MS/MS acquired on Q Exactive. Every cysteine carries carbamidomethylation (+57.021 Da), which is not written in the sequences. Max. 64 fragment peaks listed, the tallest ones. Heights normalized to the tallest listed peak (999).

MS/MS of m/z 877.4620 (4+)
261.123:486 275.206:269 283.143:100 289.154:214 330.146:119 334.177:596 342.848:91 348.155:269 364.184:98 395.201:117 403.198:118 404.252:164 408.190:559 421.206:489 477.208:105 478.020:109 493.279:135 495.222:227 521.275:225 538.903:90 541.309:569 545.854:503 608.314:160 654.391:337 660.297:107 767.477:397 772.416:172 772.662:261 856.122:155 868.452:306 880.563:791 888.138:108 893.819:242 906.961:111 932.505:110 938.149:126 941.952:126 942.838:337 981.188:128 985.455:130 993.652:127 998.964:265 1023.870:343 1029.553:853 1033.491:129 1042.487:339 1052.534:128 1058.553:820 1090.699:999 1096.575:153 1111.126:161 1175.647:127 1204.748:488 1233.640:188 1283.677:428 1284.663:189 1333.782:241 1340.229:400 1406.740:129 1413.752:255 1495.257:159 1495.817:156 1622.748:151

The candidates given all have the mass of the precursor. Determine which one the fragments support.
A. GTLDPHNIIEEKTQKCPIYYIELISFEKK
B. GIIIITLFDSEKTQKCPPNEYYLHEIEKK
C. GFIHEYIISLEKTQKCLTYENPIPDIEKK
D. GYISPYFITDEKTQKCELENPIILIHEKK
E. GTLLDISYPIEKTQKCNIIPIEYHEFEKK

The answer is D.

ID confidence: high
Assigned peaks: 261.12 [internal-PY]; 275.21 [y2]; 330.15 [internal-SPY-H2O]; 334.18 [b3]; 348.16 [internal-SPY]; 364.18 [internal-YIS]; 395.20 [internal-HEK]; 403.20 [b4-H2O]; 404.25 [y3]; 408.19 [internal-PYF]; 421.21 [b4]; 493.28 [internal-LIHE]; 495.22 [internal-SPYF]; 521.28 [internal-PYFI]; 541.31 [y4]; 545.85 [y9^2+]; 654.39 [y5]; 767.48 [y6]; 856.12 [y21^3+]; 880.56 [y7]; 893.82 [y22^3+]; 932.51 [y15^2+]; 942.84 [y23^3+]; 993.65 [y8]; 1029.55 [y25^3+]; 1058.55 [y26^3+]; 1090.70 [y9]; 1111.13 [y18^2+]; 1175.65 [y19^2+]; 1204.75 [y10]; 1283.68 [y21^2+]; 1333.78 [y11]; 1340.23 [y22^2+]; 1413.75 [y23^2+]; 1495.26 [y24^2+]